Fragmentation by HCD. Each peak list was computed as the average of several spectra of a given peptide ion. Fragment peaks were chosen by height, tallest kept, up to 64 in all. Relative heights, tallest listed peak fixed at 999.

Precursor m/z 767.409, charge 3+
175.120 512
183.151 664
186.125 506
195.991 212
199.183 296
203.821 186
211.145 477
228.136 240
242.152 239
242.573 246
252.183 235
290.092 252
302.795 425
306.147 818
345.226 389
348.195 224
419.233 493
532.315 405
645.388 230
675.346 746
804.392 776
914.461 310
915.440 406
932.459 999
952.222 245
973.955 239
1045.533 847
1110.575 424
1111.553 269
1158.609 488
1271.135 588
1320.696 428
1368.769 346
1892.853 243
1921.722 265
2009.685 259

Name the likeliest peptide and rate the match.
AAYLLLGN[+0.9840]DPLLLQESQDAVR
Assignment confidence: almost certain

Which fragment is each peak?
175.120 y1+
345.226 y3+
675.346 y6+
804.392 y7+
1045.533 y9+
1158.609 y10+
306.147 b3+
419.233 b4+
532.315 b5+
645.388 b6+
932.459 b9+
1368.769 b13+
914.461 b9-H2O+
915.440 b9-NH3+
183.151 int. PL-CO
211.145 int. PL
242.152 int. LQ
348.195 int. AYL